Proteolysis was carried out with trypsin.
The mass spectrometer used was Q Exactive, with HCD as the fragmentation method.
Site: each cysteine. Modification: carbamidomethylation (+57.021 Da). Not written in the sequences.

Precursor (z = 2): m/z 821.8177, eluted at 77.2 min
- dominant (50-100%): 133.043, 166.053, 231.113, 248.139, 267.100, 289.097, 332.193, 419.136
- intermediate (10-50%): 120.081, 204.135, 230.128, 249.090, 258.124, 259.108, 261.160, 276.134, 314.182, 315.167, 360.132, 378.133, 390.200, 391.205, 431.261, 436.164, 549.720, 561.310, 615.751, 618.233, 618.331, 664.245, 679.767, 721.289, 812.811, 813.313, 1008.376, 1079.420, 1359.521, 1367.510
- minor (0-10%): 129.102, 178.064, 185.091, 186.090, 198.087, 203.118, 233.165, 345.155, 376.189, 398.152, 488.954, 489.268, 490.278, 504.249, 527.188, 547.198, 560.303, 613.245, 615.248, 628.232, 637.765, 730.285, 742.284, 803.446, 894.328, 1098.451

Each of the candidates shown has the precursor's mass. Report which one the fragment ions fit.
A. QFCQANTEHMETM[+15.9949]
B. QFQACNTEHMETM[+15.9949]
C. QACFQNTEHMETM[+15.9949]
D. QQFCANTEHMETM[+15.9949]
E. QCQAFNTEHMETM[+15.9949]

A fits best.

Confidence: very strong, 99%
Marked peaks: 267.100 = y2; 133.043 = immonium C(cam); 166.053 = y1; 419.136 = b3-NH3; 248.139 = a2; 289.097 = int CQ; 549.720 = b9-H2O 2+; 276.134 = b2; 120.081 = immonium F; 813.313 = parent-NH3 2+; 436.164 = b3; 618.233 = b5-NH3; 1008.376 = y8; 664.245 = y5; 249.090 = y2-H2O; 258.124 = b2-H2O; 259.108 = b2-NH3; 378.133 = y3-H2O; 1079.420 = y9; 679.767 = b11-H2O 2+; 1359.521 = b11-NH3; 360.132 = int CQA; 812.811 = parent-H2O 2+; 1367.510 = y11; 547.198 = b4-NH3; 1098.451 = b9-H2O; 615.248 = b10-H2O 2+; 527.188 = y4; 894.328 = y7; 730.285 = b12-H2O 2+